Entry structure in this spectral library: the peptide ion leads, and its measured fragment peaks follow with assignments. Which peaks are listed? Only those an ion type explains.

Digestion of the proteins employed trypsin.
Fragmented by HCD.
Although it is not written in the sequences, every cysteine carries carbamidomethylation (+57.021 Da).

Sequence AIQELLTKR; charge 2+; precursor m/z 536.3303
157.133 738 a(2)
175.119 168 y(1)
185.128 221 b(2)
215.139 47 int. LT
230.113 40 int. QE-CO
242.150 51 int. IQ
258.109 84 int. QE
303.214 47 y(2)
313.187 144 b(3)
371.192 63 int. IQE
404.262 143 y(3)
435.264 495 y(7)-H2O++
435.756 525 y(7)-NH3++
442.229 119 b(4)
444.269 245 y(7)++
500.811 187 y(8)++
517.345 317 y(4)
527.322 62 prec-H2O++
555.313 59 b(5)
630.429 435 y(5)
759.472 614 y(6)
869.519 46 y(7)-H2O
870.503 190 y(7)-NH3
887.530 999 y(7)
Posterior probability: 99%

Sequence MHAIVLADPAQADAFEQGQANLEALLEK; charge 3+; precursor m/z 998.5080
258.145 116 y(2)-H2O
269.106 219 b(2)
276.155 167 y(2)
277.118 104 int. FE
297.155 220 int. PAQ
315.130 82 int. QAD
340.144 294 b(3)
389.239 319 y(3)
453.228 324 b(4)
474.752 121 b(9)++
483.220 283 int. PAQAD
502.324 235 y(4)
552.296 481 b(5)
554.257 98 int. PAQADA
573.361 330 y(5)
574.301 83 b(11)++
609.819 86 b(12)++
665.380 407 b(6)
667.333 173 b(13)++
702.403 271 y(6)
702.851 143 b(14)++
736.418 355 b(7)
815.487 200 y(7)
851.445 999 b(8)
929.531 419 y(8)
1000.568 560 y(9)
1019.535 286 b(10)
1128.626 196 y(10)
1147.592 177 b(11)
1168.617 110 y(11)-NH3
1185.648 976 y(11)
1218.630 143 b(12)
1296.681 258 y(12)-NH3
1313.706 369 y(12)
1327.679 85 y(25)++
1333.657 154 b(13)
1404.695 238 b(14)
1425.733 86 y(13)-NH3
1442.748 404 y(13)
1551.763 144 b(15)
1589.818 201 y(14)
1660.855 84 y(15)
1680.805 123 b(16)
1775.882 86 y(16)
Posterior probability: 99%

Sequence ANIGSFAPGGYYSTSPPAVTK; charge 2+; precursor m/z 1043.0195
186.087 93 b(2)
228.134 20 int. NI
248.160 39 y(2)
274.118 37 int. GSF-H2O
292.129 23 int. GSF
299.171 24 b(3)
339.166 23 b(4)-NH3
356.193 28 b(4)
363.166 47 int. GSFA
365.218 31 int. PPAV
375.166 19 int. PGGY
426.198 27 b(5)-NH3
443.225 23 b(5)
515.319 38 y(5)
538.229 32 int. PGGYY
562.298 18 a(6)
572.282 36 b(6)-H2O
573.266 89 b(6)-NH3
590.293 36 b(6)
594.360 29 y(6)-H2O
598.298 33 y(11)-H2O++
612.371 546 y(6)
633.335 22 a(7)
643.320 45 b(7)-H2O
644.304 152 b(7)-NH3
661.330 76 b(7)
699.403 118 y(7)
712.856 107 y(14)++
748.375 34 y(15)++
800.451 49 y(8)
887.483 92 y(9)
1050.546 95 y(10)
1213.608 36 y(11)
1270.630 49 y(12)
1327.651 62 y(13)
1406.691 38 y(14)-H2O
1424.703 999 y(14)
1495.739 190 y(15)
1642.807 55 y(16)
1729.840 23 y(17)
1786.859 32 y(18)
1787.864 42 y(18) iso1
Posterior probability: 98%

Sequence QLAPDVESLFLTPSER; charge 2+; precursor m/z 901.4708
175.119 42 y(1)
213.087 134 int. PD
214.155 172 a(2)
224.139 67 b(2)-H2O
225.123 58 b(2)-NH3
242.150 257 b(2)
284.124 29 int. APD
295.176 109 b(3)-H2O
296.160 85 b(3)-NH3
312.155 76 int. PDV
313.187 297 b(3)
383.192 23 int. APDV
441.198 120 int. PDVE
471.220 27 y(4)-NH3
488.246 286 y(4)
507.256 41 b(5)-H2O
508.240 45 b(5)-NH3
528.230 23 int. PDVES
589.294 217 y(5)
606.325 14 b(6)-H2O
607.308 44 b(6)-NH3
624.336 17 b(6)
641.314 22 int. PDVESL
702.378 174 y(6)
736.374 16 y(13)-H2O++
745.380 52 y(13)++
780.899 36 y(14)++
849.446 318 y(7)
892.465 279 prec-H2O++
962.530 122 y(8)
1049.562 316 y(9)
1160.594 26 y(10)-H2O
1178.604 323 y(10)
1277.671 160 y(11)
1392.699 99 y(12)
1471.742 24 y(13)-H2O
1489.751 999 y(13)
1560.787 263 y(14)
Posterior probability: 99%

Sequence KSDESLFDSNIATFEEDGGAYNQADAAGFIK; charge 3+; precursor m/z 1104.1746
221.128 121 int. TF-CO
249.123 163 int. TF
260.196 220 y(2)
277.118 190 int. FE
378.165 78 int. TFE
406.160 79 int. FEE
407.264 87 y(3)
460.203 84 b(4)
464.286 516 y(4)
521.187 90 int. FEED
535.323 320 y(5)
562.248 83 b(10)++
606.360 448 y(6)
618.789 118 b(11)++
642.308 90 b(6)-H2O
660.319 319 b(6)
695.827 69 b(13)-H2O++
721.387 471 y(7)
792.424 570 y(8)
807.387 295 b(7)
903.458 138 y(9)-NH3
920.483 335 y(9)
922.414 343 b(8)
1009.445 120 b(9)
1017.500 129 y(10)-NH3
1034.525 838 y(10)
1106.467 103 b(10)-NH3
1123.488 608 b(10)
1180.562 102 y(11)-NH3
1197.588 999 y(11)
1208.573 121 a(11)
1218.565 60 b(11)-H2O
1219.552 84 b(11)-NH3
1236.572 511 b(11)
1268.625 280 y(12)
1289.596 60 b(12)-H2O
1290.596 75 b(12)-H2O iso1
1307.609 461 b(12)
1325.647 301 y(13)
1365.643 84 y(14)-NH3
1382.667 455 y(14)
1390.645 214 b(13)-H2O
1408.656 319 b(13)
1480.677 65 y(15)-NH3
1497.694 367 y(15)
1555.724 139 b(14)
1609.721 59 y(16)-NH3
1626.737 206 y(16)
1684.767 72 b(15)
1738.762 74 y(17)-NH3
1755.778 151 y(17)
1902.852 77 y(18)
Posterior probability: 99%

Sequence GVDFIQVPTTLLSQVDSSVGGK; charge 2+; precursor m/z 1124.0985
235.107 20 int. DF-CO
242.150 30 int. IQ
261.156 30 y(3)
263.102 39 int. DF
272.124 83 b(3)
376.186 41 int. DFI
389.218 44 int. FIQ
391.197 73 a(4)
419.193 106 b(4)
447.257 17 y(5)
504.246 26 int. DFIQ
504.281 59 a(5)
526.323 17 int. PTTLL
532.276 99 b(5)
534.288 51 y(6)
586.323 22 y(12)-H2O++
632.341 30 a(6)
642.324 17 b(6)-H2O
649.315 59 y(7)
660.335 100 b(6)
731.408 45 a(7)
741.398 27 b(7)-H2O
744.899 18 y(15)++
745.401 22 y(15)++ iso1
748.383 49 y(8)
759.403 124 b(7)
876.442 33 y(9)
963.474 113 y(10)
1076.556 94 y(11)
1189.640 45 y(12)
1290.688 28 y(13)
1391.735 24 y(14)
1470.779 44 y(15)-H2O
1488.788 999 y(15)
1587.855 128 y(16)
1697.905 17 y(17)-H2O
1698.888 52 y(17)-NH3
1715.913 72 y(17)
Posterior probability: 99%